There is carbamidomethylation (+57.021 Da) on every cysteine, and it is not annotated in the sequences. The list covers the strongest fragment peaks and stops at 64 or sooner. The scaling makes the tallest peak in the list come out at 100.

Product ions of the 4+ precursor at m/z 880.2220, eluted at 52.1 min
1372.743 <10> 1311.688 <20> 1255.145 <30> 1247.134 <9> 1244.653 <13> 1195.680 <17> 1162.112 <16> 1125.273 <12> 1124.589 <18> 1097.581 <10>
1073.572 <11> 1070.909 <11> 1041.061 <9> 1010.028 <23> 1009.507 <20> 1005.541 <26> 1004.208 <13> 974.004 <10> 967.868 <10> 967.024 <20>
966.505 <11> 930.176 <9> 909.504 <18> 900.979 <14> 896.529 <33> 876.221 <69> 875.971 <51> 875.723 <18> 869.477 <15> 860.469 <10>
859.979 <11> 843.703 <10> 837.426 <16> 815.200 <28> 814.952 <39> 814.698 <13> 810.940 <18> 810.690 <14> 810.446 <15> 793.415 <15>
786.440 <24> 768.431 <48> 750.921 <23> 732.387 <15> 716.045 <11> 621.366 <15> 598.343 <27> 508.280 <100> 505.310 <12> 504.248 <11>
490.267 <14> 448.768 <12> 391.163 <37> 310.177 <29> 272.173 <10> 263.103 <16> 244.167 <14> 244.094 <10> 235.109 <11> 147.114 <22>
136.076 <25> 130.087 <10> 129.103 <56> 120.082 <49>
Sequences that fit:
1) FDQLNIQRTQKKAFVDFNEGEIKFIPTYK (confident, 99%)
Formula: C163H249N41O46
Monoisotopic mass: 3516.8405 Da
Error: +5.2 ppm
Organism: Homo sapiens
Residues whose order the peaks leave open: F1-D2, N5-Q10, F17-N18, G20-E21, P26-T27
Ion assignments: 120.082 = imm. F | 129.103 = y1-H2O | 130.087 = y1-NH3 | 136.076 = imm. Y | 147.114 = y1 | 235.109 = a2 | 244.094 = internal DQ | 263.103 = b2 | 310.177 = y2 | 391.163 = b3 | 448.768 = y7++ | 490.267 = y4-H2O | 504.248 = b4 | 505.310 = y8++ | 508.280 = y4 | 598.343 = y10++ | 621.366 = y5 | 716.045 = y18+++ | 750.921 = b12++ | 768.431 = y6 | 786.440 = b13++ | 793.415 = y13++ | 814.698 = y27++++ | 814.952 = y27++++ iso1 | 815.200 = y27++++ iso2 | 859.979 = b14++ | 875.723 = parent-H2O++++ | 875.971 = parent-NH3++++ | 876.221 = parent-NH3++++ iso1 | 896.529 = y7 | 909.504 = b15++ | 966.505 = b24+++ | 967.024 = b16++ | 974.004 = y16++ | 1004.208 = b25+++ | 1005.541 = y25+++ | 1073.572 = y18++ | 1097.581 = b18++ | 1124.589 = b28+++ | 1162.112 = b19++ | 1195.680 = y10 | 1244.653 = b10 | 1255.145 = b21++ | 1311.688 = b22++ | 1372.743 = b11

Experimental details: Sampled organism(s): Homo sapiens. Proteolysis: trypsin. Dissociation method: HCD.